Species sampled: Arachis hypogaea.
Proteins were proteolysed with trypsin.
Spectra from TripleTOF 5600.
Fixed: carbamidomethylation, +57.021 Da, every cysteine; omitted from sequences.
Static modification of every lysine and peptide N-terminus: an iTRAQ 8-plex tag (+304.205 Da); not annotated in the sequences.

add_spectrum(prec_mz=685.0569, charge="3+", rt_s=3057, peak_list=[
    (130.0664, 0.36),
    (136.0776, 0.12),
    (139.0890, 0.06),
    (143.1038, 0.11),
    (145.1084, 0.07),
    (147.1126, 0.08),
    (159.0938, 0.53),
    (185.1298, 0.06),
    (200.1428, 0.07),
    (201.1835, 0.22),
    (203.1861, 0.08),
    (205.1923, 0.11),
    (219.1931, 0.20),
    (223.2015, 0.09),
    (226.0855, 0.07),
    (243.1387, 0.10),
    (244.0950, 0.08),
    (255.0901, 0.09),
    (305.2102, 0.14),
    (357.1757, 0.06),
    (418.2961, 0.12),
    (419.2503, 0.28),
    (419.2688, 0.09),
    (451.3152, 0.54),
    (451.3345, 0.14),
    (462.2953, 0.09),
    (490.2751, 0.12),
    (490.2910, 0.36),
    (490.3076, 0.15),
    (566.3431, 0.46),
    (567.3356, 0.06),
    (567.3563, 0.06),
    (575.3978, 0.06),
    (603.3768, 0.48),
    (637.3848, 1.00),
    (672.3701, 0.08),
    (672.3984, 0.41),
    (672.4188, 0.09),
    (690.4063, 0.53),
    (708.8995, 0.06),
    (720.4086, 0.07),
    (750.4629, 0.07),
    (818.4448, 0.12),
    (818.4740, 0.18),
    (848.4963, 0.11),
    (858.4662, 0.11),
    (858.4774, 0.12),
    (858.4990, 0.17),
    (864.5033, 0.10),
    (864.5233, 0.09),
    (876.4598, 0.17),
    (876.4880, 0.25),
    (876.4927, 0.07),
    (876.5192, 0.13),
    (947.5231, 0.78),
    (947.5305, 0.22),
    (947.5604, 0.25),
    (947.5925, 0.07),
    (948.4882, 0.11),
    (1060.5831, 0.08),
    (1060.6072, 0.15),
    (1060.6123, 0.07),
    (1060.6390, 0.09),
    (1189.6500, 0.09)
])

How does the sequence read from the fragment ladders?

The precursor, m/z 685.0569 with charge state 3+, has neutral mass 2052.149 Da.

y fragments, read from the C-terminus, starting with one water and one proton (19.018):
y1 451.3152: +432.2974 = K(+304.21)
y2 566.3431: +115.0279 = D
y3 637.3848: +71.0417 = A
y4 750.4629: +113.0781 = L/I
y5 864.5033: +114.0404 = N
Spacing between the final y ion and MH+: 1188.65 = a gap of unknown composition

b ions, from the N-terminus, starting at a proton (1.007):
b1 419.2503: +418.2430 = N with the terminal +304.21
b2 490.2910: +71.0407 = A
b3 603.3768: +113.0858 = L/I
b4 690.4063: +87.0295 = S
b5 876.4880: +186.0817 = W
b6 947.5231: +71.0351 = A
b7 1060.6072: +113.0841 = L/I
b8 1189.6500: +129.0428 = E

The sequence assigned to this spectrum is NALSWALENLADK, and its computed mass is 2052.147 Da. The ladders do not distinguish L from I.

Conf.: 0.99
Peak annotations:
637.3848,y3
947.5231,b6
451.3152,y1
159.0938,imm. W
690.4063,b4
603.3768,b3
566.3431,y2
672.3984,b4-H2O
490.2910,b2
419.2503,b1
876.4880,b5
1060.6072,b7
305.2102,cleaved tag
858.4774,b5-H2O
864.5033,y5
462.2953,a2
1189.6500,b8
750.4629,y4
357.1757,internal LEN
185.1298,internal AL